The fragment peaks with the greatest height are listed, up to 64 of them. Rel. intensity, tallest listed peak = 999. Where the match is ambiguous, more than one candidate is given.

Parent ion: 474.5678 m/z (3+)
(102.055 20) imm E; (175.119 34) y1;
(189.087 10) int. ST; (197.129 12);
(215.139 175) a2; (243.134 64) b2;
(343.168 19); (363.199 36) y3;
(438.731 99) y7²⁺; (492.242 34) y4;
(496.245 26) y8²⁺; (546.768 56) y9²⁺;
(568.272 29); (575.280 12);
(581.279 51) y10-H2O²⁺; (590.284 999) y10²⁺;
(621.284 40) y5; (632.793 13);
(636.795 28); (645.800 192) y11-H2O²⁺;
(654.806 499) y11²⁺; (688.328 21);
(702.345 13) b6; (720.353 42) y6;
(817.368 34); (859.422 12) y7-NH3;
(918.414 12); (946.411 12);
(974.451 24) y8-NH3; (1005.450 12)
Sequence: LESTDRVEETSR
Reliability: very strong, 99%
Modifications: none | Monoisotopic mass: 1420.6794 Da | Error: +1.5 ppm | Explained intensity: 92% | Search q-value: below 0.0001 | Protein: Uncharacterized protein (TGME49_217680, S8EUV4) | Residues: 1024-1035 | Measured neutral mass: 1420.682 Da | Order not shown by the fragments: T10-S11

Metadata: Sample species: Toxoplasma gondii ME49. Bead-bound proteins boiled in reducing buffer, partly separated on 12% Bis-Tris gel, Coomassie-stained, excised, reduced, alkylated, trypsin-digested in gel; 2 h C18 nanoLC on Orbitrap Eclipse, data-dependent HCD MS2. Recorded for this sample: strain: ME49; extract: in-gel tryptic digest. The peptides come from proteins digested with trypsin. Mass spectrometer: Orbitrap Eclipse.